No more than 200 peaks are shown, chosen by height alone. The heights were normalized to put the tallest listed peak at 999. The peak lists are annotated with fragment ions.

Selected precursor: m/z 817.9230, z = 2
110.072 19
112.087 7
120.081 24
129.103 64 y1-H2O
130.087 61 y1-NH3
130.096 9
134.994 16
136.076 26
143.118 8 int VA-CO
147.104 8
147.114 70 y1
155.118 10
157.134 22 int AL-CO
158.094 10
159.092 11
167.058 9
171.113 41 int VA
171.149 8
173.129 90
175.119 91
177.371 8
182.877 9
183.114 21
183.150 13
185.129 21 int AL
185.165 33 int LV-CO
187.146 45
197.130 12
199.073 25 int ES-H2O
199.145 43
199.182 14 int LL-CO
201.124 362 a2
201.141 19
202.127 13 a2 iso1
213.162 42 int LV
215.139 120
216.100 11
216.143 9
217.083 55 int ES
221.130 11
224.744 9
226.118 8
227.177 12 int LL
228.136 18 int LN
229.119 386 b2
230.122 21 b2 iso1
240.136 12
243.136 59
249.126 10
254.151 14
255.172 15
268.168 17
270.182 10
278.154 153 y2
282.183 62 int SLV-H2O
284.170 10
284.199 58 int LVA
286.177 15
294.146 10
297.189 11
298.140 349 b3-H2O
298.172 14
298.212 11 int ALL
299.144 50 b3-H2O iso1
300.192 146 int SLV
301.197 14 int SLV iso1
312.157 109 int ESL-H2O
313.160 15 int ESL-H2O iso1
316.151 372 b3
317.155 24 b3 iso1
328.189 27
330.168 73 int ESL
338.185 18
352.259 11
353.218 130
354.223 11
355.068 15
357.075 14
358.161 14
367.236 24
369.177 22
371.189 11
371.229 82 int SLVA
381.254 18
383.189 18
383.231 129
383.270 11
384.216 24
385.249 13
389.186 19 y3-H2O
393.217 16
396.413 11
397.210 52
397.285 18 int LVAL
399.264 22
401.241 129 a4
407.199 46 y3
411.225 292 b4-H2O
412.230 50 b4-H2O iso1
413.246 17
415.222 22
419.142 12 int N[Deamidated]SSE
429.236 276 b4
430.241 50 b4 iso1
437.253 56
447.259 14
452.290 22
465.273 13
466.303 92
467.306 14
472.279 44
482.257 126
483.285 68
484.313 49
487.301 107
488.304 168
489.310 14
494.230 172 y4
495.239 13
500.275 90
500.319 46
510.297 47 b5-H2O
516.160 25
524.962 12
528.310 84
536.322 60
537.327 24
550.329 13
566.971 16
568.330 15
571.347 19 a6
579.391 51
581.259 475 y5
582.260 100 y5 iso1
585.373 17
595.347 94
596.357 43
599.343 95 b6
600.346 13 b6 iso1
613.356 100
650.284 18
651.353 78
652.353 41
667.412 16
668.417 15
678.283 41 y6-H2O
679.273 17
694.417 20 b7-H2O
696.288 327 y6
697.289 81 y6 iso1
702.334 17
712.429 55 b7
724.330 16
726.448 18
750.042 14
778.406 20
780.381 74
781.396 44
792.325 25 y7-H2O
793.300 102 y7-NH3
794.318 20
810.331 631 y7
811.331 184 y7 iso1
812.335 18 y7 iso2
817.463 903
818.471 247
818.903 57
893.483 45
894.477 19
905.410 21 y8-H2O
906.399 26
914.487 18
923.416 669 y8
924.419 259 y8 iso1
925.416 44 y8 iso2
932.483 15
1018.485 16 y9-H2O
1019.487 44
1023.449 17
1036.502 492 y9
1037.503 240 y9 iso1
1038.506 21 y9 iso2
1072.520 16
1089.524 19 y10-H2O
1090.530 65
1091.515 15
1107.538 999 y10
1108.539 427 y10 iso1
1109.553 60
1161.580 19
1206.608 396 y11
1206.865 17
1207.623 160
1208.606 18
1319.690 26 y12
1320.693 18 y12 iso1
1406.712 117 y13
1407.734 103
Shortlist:
#1 VESLVALLNN[Deamidated]SSEMK, very strong, 99%
Error: +5.0 ppm
Intensity explained: 65%
Cleavages seen: 13 of 14
Protein's organism: Homo sapiens
Residues the ladder does not order: V1-E2

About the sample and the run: Organism of origin: Homo sapiens. Proteins were subjected to digestion with trypsin. Fragmentation | HCD.